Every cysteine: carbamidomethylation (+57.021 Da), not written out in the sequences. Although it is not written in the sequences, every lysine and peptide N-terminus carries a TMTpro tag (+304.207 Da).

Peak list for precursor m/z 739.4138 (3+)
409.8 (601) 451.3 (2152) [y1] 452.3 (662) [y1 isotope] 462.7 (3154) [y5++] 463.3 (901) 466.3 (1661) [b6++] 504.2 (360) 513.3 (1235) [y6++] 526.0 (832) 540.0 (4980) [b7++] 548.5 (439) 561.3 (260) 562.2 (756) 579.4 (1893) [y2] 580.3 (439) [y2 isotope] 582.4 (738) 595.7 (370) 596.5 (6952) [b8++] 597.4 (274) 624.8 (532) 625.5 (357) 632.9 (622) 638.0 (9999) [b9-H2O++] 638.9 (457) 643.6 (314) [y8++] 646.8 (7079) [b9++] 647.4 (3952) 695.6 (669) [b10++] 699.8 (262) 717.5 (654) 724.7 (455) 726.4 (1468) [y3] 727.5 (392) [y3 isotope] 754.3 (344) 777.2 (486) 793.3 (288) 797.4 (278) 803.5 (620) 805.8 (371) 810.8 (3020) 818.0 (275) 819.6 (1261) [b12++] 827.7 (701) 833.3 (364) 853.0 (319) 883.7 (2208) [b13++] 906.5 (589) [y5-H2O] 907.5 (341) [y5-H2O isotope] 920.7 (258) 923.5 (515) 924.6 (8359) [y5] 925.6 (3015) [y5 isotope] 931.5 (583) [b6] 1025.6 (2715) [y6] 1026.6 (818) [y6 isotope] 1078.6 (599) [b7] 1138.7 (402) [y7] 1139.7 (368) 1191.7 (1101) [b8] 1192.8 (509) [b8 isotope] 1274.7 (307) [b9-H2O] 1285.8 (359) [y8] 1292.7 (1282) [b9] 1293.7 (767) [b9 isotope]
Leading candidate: DHGGFLFITPTFQK
Confidence in the match: 99%
Modified residues: only the fixed ones; Elemental formula: C93[13C]14H160N20[15N]4O26; Calculated monoisotopic mass: 2215.2287 Da; Precursor mass error: -4.1 ppm; Bonds covered: 8 of 13; Source protein: Zinc finger FYVE domain-containing protein 16 (ZFYVE16, Q7Z3T8); Position in protein: 1148-1161; Residues whose order the peaks leave open: D1-L6

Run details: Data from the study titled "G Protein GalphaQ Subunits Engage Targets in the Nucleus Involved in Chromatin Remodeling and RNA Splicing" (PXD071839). Sample source (organism): Homo sapiens. Sample details: strain: HEK293A; material: cells; extract: streptavidin pulldown of biotinylated proteins; multiplexed conditions: Galphaq(Q209L)-TurboID, Galphaq(wild type)-TurboID, TurboID-CaaX control. The proteins were cleaved with trypsin. Acquired on Orbitrap Fusion with CID. Fragment masses are of low resolution, good to about 0.5 m/z.